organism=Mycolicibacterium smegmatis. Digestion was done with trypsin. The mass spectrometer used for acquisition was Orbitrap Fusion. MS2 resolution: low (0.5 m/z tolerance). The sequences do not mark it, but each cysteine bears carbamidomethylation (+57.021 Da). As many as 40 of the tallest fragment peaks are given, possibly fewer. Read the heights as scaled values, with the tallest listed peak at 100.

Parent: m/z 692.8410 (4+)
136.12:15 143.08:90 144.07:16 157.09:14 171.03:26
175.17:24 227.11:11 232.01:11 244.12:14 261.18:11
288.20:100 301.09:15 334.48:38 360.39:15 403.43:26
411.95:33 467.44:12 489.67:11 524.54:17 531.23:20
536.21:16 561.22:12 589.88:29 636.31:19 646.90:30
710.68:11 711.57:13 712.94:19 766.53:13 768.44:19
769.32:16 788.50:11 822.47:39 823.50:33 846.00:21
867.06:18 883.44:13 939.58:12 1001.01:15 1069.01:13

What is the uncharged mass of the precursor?
2767.335 Da, i.e. (m/z − 1.00728) × 4.

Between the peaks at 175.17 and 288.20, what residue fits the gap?
The separation is 113.03, consistent with leucine or isoleucine (L/I) at residue mass 113.08.

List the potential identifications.
GLM(+15.99)TTIHAYTQDQNLQDGPHKDLR
Match probability: 99%

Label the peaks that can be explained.
  136.12 immonium Y
  143.08 a2
  157.09 y1-18
  171.03 b2
  175.17 y1
  288.20 y2
  403.43 y3
  411.95 y7^2
  531.23 y4
  589.88 y10^2
  646.90 y11^2
  710.68 y12^2
  712.94 y18^3
  768.44 y13^2
  822.47 y7
  867.06 y22^3
  1069.01 y18^2

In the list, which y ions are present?
y1, y2, y3, y4, y7, y10, y11, y12, y13, y18 and y22.

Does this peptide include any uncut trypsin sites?
Yes, 1; the enzyme did not cut after K21.

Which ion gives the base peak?
That's y2 at m/z 288.20, in other words the last 2 residues (LR), charge 1+.